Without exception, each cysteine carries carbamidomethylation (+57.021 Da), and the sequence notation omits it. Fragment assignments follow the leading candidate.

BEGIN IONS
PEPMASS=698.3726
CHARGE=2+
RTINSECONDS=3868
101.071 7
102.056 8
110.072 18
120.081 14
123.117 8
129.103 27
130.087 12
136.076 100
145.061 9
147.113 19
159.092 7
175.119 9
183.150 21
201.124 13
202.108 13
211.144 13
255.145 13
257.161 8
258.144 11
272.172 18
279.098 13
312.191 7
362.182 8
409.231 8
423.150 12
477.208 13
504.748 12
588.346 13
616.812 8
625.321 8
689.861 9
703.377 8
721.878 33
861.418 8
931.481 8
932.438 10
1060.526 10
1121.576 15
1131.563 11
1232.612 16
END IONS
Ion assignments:
y1-H2O 129.103
y1 147.113
imm H 110.072
b10-NH3 1232.612
b9 1121.576
imm F 120.081
b4 477.208
b8^2+ 504.748
y1-NH3 130.087
y2-NH3 258.144
precursor-NH3^2+ 689.861
y2-H2O 257.161
b7 861.418
b10^2+ 625.321
b3 362.182
b10-NH3^2+ 616.812
imm Q 101.071
Peptide: [Gln->pyro-Glu]-QIHDIRDFLQK - 99%
Calculated monoisotopic mass: 1394.7306 Da
Matched intensity: 37%
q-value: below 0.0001
Protein match: 60S ribosomal protein L38 (Esi_0164_0030, D7FM71)
Position in protein: 4-14
Probably mixed in: SGYDLDPLTAEEVDARVDK, charge 3, m/z 698.34; its peaks: b2 145.061, b4 423.150, y5 588.346, y6 703.377, y8 931.481, y9 1060.526, y10 1131.563

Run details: The sample was prepared from Ectocarpus siliculosus. Conditions of this sample: strain: Ec32; material: histones from isolated nuclei; extract: acid-extracted histones, SDS-PAGE gel band, protease digest. The peptides result from digestion with trypsin. Fragmentation: HCD; instrument: Q Exactive HF-X.